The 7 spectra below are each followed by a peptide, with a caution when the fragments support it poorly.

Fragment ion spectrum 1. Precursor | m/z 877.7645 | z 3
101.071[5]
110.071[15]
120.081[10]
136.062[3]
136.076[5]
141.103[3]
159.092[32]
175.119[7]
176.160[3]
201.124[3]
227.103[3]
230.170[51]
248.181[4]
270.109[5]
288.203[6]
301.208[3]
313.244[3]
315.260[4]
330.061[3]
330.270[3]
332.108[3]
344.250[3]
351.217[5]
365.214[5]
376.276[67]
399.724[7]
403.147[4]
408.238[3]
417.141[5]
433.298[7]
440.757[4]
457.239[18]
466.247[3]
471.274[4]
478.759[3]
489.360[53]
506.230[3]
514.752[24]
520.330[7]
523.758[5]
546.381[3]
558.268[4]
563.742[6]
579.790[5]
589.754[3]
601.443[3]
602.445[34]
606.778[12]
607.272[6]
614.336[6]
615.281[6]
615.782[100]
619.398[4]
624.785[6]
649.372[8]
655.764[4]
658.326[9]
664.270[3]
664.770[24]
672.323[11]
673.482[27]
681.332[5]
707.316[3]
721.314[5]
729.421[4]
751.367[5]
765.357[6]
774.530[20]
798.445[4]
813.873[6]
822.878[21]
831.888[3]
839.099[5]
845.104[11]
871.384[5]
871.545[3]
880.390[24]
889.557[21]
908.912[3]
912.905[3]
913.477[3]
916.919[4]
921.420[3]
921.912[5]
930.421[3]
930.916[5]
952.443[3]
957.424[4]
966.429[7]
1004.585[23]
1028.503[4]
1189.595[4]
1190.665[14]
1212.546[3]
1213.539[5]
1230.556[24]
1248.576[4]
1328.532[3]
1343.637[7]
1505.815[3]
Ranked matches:
- (tmt)-RGTGQS(ph)DDSDIWDDTALIK(tmt) [high]
PTMs: a TMT 6/10/11-plex tag on the N-terminus, phosphorylation on S6 and a TMT 6/10/11-plex tag on K19
Precursor error: +3.3 ppm
Explained intensity: 72%
Bonds covered: 12 of 18
Order not shown by the fragments: R1-Q5, S6-D7, S9-D10
Matched peaks: 615.782 is b10-H3PO4 2+, 376.276 is y1, 489.360 is y2, 230.170 is cleaved tag, 602.445 is y3, 159.092 is imm W, 673.482 is y4, 514.752 is b8-H3PO4 2+, 664.770 is b10 2+, 880.390 is b14-H3PO4 2+, 1230.556 is b10-H3PO4, 1004.585 is y7, 889.557 is y6, 822.878 is b13-H3PO4 2+, 774.530 is y5, 457.239 is b7-H3PO4 2+, 1190.665 is y8, 672.323 is b11-H3PO4 2+, 845.104 is precursor-H3PO4 3+, 1343.637 is b11-H3PO4, 966.429 is b16-H3PO4 2+, 399.724 is b6-H3PO4 2+, 765.357 is b12-H3PO4 2+, 563.742 is b8 2+, 721.314 is b11 2+, 365.214 is b5 2+, 930.916 is b15-H3PO4 2+, 101.071 is imm Q, 417.141 is internal WDD, 729.421 is b5, 1028.503 is b8-H3PO4, 558.268 is b9-H3PO4 2+, 655.764 is b10-H2O 2+, 403.147 is internal DDTA, 798.445 is b6-H3PO4, 913.477 is b7-H3PO4, 506.230 is b7 2+, 332.108 is internal DDT, 1505.815 is y11, 1328.532 is b10, 871.545 is y6-H2O

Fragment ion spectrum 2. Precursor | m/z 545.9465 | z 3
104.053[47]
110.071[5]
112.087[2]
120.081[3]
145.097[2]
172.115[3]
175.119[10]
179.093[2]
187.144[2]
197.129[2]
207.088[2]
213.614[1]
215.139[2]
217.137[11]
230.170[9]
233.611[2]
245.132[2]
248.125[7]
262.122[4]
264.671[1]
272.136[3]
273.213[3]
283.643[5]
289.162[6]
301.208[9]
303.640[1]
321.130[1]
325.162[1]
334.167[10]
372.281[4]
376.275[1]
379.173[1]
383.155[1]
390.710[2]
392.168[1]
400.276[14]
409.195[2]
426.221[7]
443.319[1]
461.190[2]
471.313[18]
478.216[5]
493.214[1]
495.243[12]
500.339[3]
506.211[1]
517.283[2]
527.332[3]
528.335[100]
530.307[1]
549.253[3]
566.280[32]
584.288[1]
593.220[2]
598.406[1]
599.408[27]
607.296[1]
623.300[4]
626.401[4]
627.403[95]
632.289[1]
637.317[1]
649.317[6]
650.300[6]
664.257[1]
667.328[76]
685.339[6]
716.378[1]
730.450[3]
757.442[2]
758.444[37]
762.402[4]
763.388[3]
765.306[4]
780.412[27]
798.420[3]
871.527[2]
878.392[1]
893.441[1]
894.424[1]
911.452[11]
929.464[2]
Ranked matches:
- (tmt)-AVAGVMITAS(ph)HNR [high]
PTMs: a TMT 6/10/11-plex tag on the N-terminus and phosphorylation on S10
Precursor error: +0.6 ppm
Explained intensity: 87%
Bonds covered: 12 of 12
Protein's organism: Rattus norvegicus
Order not shown by the fragments: none
Matched peaks: 528.335 is b4, 627.403 is b5, 667.328 is y6-H3PO4, 104.053 is imm M, 758.444 is b6, 566.280 is y5-H3PO4, 599.408 is a5, 780.412 is y7-H3PO4, 471.313 is b3, 400.276 is b2, 495.243 is y4-H3PO4, 217.137 is internal MI-CO, 911.452 is y8-H3PO4, 175.119 is y1, 334.167 is y6-H3PO4 2+, 301.208 is b1, 230.170 is cleaved tag, 248.125 is y4-H3PO4 2+, 426.221 is y3, 289.162 is y2, 283.643 is y5-H3PO4 2+, 110.071 is imm H, 765.306 is y6, 372.281 is a2, 730.450 is a6, 273.213 is a1, 500.339 is a4, 272.136 is y2-NH3, 409.195 is y3-NH3, 871.527 is b7, 215.139 is internal IT, 187.144 is internal IT-CO, 390.710 is y7-H3PO4 2+, 245.132 is internal MI, 593.220 is y4, 112.087 is imm R-NH3, 197.129 is internal IT-H2O, 213.614 is y3 2+, 443.319 is a3, 878.392 is y7, 383.155 is y6 2+, 664.257 is y5

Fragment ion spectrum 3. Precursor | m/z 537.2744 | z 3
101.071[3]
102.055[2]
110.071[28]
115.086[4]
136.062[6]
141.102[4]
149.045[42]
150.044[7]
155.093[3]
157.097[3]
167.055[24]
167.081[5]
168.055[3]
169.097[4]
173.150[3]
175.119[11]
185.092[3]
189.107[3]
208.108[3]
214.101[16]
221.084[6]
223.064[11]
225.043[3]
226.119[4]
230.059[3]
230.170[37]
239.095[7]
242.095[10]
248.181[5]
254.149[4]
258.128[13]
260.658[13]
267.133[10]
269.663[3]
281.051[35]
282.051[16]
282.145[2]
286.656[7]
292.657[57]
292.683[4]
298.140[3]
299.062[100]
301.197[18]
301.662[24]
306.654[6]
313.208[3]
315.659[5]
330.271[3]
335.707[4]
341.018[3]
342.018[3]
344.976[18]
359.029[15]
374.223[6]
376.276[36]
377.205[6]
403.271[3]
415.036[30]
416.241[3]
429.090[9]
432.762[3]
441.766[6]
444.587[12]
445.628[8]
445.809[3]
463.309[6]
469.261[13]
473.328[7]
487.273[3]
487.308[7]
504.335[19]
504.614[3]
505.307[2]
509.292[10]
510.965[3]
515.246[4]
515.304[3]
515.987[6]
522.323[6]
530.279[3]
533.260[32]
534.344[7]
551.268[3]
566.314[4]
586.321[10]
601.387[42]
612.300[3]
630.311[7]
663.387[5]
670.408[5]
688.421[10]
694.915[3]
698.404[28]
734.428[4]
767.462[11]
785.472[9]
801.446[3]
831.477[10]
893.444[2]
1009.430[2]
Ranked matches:
- (tmt)-M(ox)SS(ph)PPPSPQK(tmt) [medium]
- (tmt)-M(ox)S(ph)SPPPSPQK(tmt) [very low]
These differ only in where the modification sits.
Protein's organism: Rattus norvegicus
Matched peaks (best match): 601.387 is y3, 230.170 is cleaved tag, 376.276 is y1, 533.260 is b3-H3PO4, 504.335 is y2, 301.197 is y3 2+, 767.462 is y5-H2O, 688.421 is y4, 785.472 is y5, 487.308 is y2-NH3, 630.311 is b4-H3PO4, 377.205 is b1, 441.766 is y6 2+, 670.408 is y4-H2O, 292.683 is y3-NH3 2+, 335.707 is y4-H2O 2+, 432.762 is y6-H2O 2+, 504.614 is precursor-H3PO4 3+, 101.071 is imm Q, 282.145 is internal PPS, 1009.430 is b7

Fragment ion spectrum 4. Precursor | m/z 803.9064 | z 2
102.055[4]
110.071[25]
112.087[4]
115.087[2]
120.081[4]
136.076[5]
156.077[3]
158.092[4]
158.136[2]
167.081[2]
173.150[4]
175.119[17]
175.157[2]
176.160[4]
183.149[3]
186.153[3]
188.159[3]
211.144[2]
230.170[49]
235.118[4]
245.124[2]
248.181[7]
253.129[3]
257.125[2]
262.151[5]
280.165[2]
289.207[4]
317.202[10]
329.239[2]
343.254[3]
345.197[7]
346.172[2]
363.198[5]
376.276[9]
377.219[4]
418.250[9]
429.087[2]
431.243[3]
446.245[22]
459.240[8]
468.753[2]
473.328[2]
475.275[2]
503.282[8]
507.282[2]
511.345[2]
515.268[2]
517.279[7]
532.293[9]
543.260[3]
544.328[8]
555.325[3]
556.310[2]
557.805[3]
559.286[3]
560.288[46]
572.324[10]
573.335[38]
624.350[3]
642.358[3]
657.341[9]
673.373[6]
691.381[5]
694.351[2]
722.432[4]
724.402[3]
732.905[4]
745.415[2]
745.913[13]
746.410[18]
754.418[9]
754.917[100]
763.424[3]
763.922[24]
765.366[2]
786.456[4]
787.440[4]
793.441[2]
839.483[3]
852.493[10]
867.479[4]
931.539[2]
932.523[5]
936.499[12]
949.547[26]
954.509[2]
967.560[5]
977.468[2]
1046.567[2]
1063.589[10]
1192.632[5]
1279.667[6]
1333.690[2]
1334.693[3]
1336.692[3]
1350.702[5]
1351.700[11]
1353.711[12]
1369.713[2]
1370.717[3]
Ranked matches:
- (tmt)-SENPPLS(ph)PLTSR [high]
PTMs: a TMT 6/10/11-plex tag on the N-terminus and phosphorylation on S7
Precursor error: +1.0 ppm
Explained intensity: 56%
Bonds covered: 9 of 11
Protein's organism: Rattus norvegicus
Order not shown by the fragments: P5-L6, P8-L9
Matched peaks: 754.917 is precursor-H3PO4 2+, 230.170 is cleaved tag, 560.288 is b3, 573.335 is y5, 949.547 is y9-H3PO4, 446.245 is b2, 175.119 is y1, 936.499 is b7-H3PO4, 317.202 is b1, 1063.589 is y10-H3PO4, 852.493 is y8-H3PO4, 532.293 is a3, 657.341 is b4, 418.250 is a2, 363.198 is y3, 262.151 is y2, 1192.632 is y11-H3PO4, 112.087 is imm R-NH3, 289.207 is a1, 158.092 is y1-NH3, 867.479 is b6, 102.055 is imm E, 642.358 is y6-H3PO4, 555.325 is y5-H2O, 543.260 is b3-NH3, 183.149 is internal PL-CO, 839.483 is a6, 245.124 is y2-NH3, 556.310 is y5-NH3, 211.144 is internal PL, 346.172 is y3-NH3, 475.275 is y9-H3PO4 2+

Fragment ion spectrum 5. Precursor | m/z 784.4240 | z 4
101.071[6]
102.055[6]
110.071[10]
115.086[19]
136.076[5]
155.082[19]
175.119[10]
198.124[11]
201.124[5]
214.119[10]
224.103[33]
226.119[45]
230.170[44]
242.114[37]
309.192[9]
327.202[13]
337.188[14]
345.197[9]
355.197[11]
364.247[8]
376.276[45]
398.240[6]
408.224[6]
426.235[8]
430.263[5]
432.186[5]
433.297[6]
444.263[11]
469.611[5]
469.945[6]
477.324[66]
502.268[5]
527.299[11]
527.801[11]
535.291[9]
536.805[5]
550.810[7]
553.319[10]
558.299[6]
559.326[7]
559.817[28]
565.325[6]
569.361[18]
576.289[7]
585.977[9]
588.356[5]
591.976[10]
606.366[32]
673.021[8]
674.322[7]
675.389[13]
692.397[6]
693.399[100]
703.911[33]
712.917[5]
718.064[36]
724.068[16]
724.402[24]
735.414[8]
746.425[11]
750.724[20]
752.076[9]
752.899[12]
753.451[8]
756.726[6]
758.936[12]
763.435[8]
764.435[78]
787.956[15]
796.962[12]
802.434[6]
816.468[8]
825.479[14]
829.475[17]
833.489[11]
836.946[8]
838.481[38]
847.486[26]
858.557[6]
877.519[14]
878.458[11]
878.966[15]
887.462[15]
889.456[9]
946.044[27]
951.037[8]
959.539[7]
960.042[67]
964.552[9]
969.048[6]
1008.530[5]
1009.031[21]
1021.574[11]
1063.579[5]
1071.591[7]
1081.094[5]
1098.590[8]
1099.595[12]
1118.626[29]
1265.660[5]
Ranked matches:
- (tmt)-DK(tmt)RPLS(ph)GPDVSTPQPGSLASETK(tmt) [high]
PTMs: a TMT 6/10/11-plex tag on the N-terminus, a TMT 6/10/11-plex tag on K2, phosphorylation on S6 and a TMT 6/10/11-plex tag on K23
Precursor error: +1.3 ppm
Explained intensity: 60%
Bonds covered: 13 of 22
Protein's organism: Rattus norvegicus
Order not shown by the fragments: K2-R3, P4-D9, S11-Q14
Matched peaks: 693.399 is y4, 764.435 is y5, 960.042 is b14-H3PO4 2+, 477.324 is y2, 376.276 is y1, 226.119 is internal PQ, 230.170 is cleaved tag, 242.114 is internal PGS, 703.911 is b9-H3PO4 2+, 224.103 is internal PGS-H2O, 606.366 is y3, 1118.626 is y9, 559.817 is y9 2+, 847.486 is b12-H3PO4 2+, 1009.031 is b14 2+, 155.082 is internal GP, 569.361 is b6-H3PO4 2+, 887.462 is b12-H2O 2+, 877.519 is y6, 675.389 is y4-H2O, 796.962 is b11-H3PO4 2+, 752.899 is b9 2+, 746.425 is y5-H2O, 1021.574 is y8, 355.197 is internal PGSL, 198.124 is internal PQ-CO, 964.552 is y7, 535.291 is b10 3+, 345.197 is b1, 753.451 is b10-H3PO4 2+, 426.235 is internal PGSLA, 673.021 is b14 3+, 836.946 is b11-H2O 2+, 550.810 is y9-H2O 2+, 802.434 is b10 2+, 858.557 is b3, 102.055 is imm E, 101.071 is imm Q, 588.356 is y3-H2O, 201.124 is internal SL, 502.268 is b9 3+

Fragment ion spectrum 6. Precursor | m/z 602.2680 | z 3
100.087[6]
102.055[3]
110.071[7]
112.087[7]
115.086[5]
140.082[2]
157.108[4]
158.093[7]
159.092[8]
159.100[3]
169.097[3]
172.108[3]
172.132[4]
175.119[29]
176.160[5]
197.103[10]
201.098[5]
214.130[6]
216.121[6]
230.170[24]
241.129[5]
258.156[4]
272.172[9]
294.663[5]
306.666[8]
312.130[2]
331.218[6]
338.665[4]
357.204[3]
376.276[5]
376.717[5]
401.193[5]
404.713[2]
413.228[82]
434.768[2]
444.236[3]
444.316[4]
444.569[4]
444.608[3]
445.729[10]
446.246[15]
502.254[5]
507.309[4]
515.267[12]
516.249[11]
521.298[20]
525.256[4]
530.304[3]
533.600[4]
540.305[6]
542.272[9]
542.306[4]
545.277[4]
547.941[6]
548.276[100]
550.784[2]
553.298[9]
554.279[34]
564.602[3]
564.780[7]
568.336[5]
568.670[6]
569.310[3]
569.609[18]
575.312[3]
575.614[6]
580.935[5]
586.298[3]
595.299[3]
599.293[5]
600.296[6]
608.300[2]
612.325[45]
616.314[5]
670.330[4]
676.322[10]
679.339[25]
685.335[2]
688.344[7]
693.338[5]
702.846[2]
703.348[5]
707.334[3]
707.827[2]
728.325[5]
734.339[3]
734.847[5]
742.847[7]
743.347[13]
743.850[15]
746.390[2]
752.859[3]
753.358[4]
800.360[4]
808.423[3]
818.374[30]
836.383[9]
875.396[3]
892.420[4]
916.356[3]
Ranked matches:
- (tmt)-TDS(ph)TSDGRPAWM(ox)R [low]
- (tmt)-TDSTS(ph)DGRPAWM(ox)R [very low]
- (tmt)-TDST(ph)SDGRPAWM(ox)R [very low]
These differ only in where the modification sits.
Protein's organism: Rattus norvegicus
Matched peaks (best match): 612.325 is y5-CH4SO, 818.374 is b6-H3PO4, 175.119 is y1, 230.170 is cleaved tag, 569.609 is precursor-H3PO4 3+, 446.246 is b2, 515.267 is b3-H3PO4, 516.249 is b8-H3PO4 2+, 676.322 is y5, 159.092 is imm W, 306.666 is y5-CH4SO 2+, 112.087 is imm R-NH3, 564.780 is b9-H3PO4 2+, 158.093 is y1-NH3, 600.296 is b10-H3PO4 2+, 331.218 is b1, 616.314 is b4-H3PO4, 693.338 is b11-H3PO4 2+, 580.935 is precursor-CH4SO 3+, 703.348 is b5-H3PO4, 338.665 is y5 2+, 258.156 is y2-CH4SO, 157.108 is y1-H2O, 444.236 is y3-CH4SO, 916.356 is b6, 875.396 is b7-H3PO4

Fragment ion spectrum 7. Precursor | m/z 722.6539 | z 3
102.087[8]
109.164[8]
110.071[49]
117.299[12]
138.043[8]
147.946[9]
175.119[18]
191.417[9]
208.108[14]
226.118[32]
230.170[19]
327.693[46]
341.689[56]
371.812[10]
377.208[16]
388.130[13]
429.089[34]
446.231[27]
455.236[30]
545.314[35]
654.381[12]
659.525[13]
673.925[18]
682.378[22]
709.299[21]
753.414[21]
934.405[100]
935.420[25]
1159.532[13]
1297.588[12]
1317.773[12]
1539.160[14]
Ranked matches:
- (tmt)-VESHASS(ph)PQPQSEGTC(cam)R [medium]
- (tmt)-VESHAS(ph)SPQPQSEGTC(cam)R [very low]
These differ only in where the modification sits.
Protein's organism: Rattus norvegicus
Matched peaks (best match): 934.405 is y8, 341.689 is b4 2+, 110.071 is imm H, 545.314 is b3, 226.118 is internal PQ, 455.236 is b7-H3PO4 2+, 682.378 is b4, 709.299 is y6, 753.414 is b5, 230.170 is cleaved tag, 175.119 is y1, 377.208 is b5 2+, 1159.532 is y10, 654.381 is a4

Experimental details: Sampled organism(s): Rattus norvegicus. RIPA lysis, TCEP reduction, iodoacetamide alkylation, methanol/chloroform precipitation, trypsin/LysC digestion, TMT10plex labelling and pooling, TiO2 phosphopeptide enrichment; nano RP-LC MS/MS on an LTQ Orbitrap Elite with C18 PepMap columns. The digestion used trypsin. For these measurements the instrument was LTQ Orbitrap Elite.